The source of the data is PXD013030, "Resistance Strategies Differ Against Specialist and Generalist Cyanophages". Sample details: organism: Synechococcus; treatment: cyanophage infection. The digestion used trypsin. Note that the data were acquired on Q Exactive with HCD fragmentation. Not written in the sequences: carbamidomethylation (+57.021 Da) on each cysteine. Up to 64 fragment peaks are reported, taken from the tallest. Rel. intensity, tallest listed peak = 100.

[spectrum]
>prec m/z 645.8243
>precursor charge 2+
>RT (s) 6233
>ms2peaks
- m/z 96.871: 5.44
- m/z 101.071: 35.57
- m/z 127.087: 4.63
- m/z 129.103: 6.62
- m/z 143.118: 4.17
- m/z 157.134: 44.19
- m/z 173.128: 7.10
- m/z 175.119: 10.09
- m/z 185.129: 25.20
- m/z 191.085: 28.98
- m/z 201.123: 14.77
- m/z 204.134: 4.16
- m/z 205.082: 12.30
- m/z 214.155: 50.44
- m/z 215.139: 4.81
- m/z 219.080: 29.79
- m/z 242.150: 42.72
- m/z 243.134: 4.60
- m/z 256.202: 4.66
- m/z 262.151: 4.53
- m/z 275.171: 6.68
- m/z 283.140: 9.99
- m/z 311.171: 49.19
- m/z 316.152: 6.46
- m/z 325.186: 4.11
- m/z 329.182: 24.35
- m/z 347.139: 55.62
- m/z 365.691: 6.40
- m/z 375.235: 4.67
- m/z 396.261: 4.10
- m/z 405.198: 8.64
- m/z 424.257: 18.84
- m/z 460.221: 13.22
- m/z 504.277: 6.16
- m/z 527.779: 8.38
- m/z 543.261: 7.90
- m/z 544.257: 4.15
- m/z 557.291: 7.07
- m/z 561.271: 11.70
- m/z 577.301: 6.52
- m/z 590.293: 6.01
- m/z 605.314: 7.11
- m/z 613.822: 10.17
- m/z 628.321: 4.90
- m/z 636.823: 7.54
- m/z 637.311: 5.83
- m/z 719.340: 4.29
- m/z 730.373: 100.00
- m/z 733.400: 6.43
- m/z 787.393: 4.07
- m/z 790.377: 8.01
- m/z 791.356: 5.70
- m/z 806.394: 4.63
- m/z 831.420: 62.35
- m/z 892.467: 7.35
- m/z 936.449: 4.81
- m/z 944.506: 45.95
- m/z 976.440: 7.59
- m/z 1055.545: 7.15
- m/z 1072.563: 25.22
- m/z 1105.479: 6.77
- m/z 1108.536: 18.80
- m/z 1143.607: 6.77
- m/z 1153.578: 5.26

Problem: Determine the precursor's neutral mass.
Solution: 1289.634 Da; that is (m/z − 1.00728) times 2.

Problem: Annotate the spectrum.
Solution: 101.071 -> Imm-Q; 173.128 -> internal-LS-CO; 175.119 -> y1; 191.085 -> a2; 201.123 -> internal-LS; 214.155 -> internal-QL-CO; 215.139 -> internal-LT; 219.080 -> b2; 242.150 -> internal-QL; 243.134 -> internal-EL; 262.151 -> y2; 283.140 -> b3-CH4SO; 347.139 -> b3; 365.691 -> y6++; 375.235 -> y3; 460.221 -> b4; 504.277 -> y4; 527.779 -> y9-H2O++; 543.261 -> b5-H2O; 561.271 -> b5; 613.822 -> parent-CH4SO++; 636.823 -> parent-H2O++; 637.311 -> parent-NH3++; 730.373 -> y6; 831.420 -> y7; 944.506 -> y8; 1055.545 -> y9-NH3; 1072.563 -> y9; 1143.607 -> y10

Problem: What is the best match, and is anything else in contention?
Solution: M(ox)AQLTPEELSR
Estimated probability: 99%
Not ruled out: nothing close

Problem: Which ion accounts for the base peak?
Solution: Ion y6 is the peak at m/z 730.373: the last 6 residues (PEELSR), charge 1+.

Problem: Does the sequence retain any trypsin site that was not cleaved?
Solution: None present.

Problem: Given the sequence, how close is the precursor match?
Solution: Theoretical m/z = 645.8216, thus error = +4.3 ppm.

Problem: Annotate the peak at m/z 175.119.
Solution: At m/z 175.119 the ion is y1, which denotes the last residue (R), charge 1+.